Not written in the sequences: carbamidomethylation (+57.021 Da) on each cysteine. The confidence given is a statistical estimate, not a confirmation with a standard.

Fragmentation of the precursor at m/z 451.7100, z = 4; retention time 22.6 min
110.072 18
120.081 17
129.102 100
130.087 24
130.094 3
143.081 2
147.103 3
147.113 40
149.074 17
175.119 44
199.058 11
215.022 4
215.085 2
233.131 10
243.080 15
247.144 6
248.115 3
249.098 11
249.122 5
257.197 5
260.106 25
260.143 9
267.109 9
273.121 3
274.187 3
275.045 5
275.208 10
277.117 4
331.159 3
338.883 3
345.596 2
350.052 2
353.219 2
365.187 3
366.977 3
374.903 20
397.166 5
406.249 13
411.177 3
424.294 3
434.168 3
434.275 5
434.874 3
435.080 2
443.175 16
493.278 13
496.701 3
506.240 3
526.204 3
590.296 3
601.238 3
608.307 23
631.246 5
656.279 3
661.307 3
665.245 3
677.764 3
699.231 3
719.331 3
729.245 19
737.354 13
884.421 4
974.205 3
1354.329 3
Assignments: y1 at 147.113, y2 at 275.208, y3 at 406.249, y4 at 493.278, y4(2+) at 247.144, y5 at 608.307, y6 at 737.354, y7 at 884.421, b2 at 260.106, b3 at 397.166, b4 at 526.204, b10(2+) at 656.279, y1-H2O at 129.102, y1-NH3 at 130.087, y2-H2O at 257.197, y5-H2O at 590.296, y6-H2O at 719.331, b2-NH3 at 243.080, H immonium at 110.072, F immonium at 120.081
Candidate sequences:
- MQHEKEHFEDSMKK [very high]
Elemental formula: C76H118N22O25S2
Intensity explained: 56%
Cleavages seen: 10 of 13
From protein: Centrosomal protein POC5 (POC5, Q8NA72)
Precursor neutral mass: 1802.811 Da
Residues the ladder does not order: M1-Q2, K5-H7

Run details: The sample under study is from Homo sapiens. The protein sample was treated with trypsin for digestion. The spectra were recorded with HCD fragmentation.